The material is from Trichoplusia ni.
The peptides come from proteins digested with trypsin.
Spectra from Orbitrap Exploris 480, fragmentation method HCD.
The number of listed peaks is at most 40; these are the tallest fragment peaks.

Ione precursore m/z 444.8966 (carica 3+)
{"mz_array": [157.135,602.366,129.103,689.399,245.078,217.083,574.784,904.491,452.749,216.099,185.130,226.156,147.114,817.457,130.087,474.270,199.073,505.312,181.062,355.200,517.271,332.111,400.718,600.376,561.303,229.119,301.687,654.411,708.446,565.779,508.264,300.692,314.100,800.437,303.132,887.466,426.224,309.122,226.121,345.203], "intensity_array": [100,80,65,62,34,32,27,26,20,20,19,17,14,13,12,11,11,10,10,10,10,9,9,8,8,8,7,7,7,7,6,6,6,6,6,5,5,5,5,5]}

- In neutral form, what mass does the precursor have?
  1331.668 Da [(m/z − 1.00728) × 3].

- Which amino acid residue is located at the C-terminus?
  Lysine (K).

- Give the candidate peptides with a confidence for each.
  ALDESQSPTTRK
Chance of being right: 99%

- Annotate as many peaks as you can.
  129.103 (y1-H2O), 130.087 (y1-NH3), 147.114 (y1), 157.135 (a2), 185.130 (b2), 199.073 (int ES-H2O), 216.099 (int SQ), 217.083 (int ES), 229.119 (int LD), 245.078 (int DE), 301.687 (y5 2+), 303.132 (int SQS), 314.100 (int DES-H2O), 332.111 (int DES), 345.203 (y6 2+), 400.718 (y7-NH3 2+), 452.749 (y8 2+), 505.312 (y4), 508.264 (y9-H2O 2+), 517.271 (y9 2+), 565.779 (y10-H2O 2+), 574.784 (y10 2+), 602.366 (y5), 689.399 (y6), 800.437 (y7-NH3), 817.457 (y7), 887.466 (y8-NH3), 904.491 (y8)

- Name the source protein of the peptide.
  Protein 4.1 homolog isoform X1 (LOC113494423, A0A7E5VJS5), residues 562 to 573.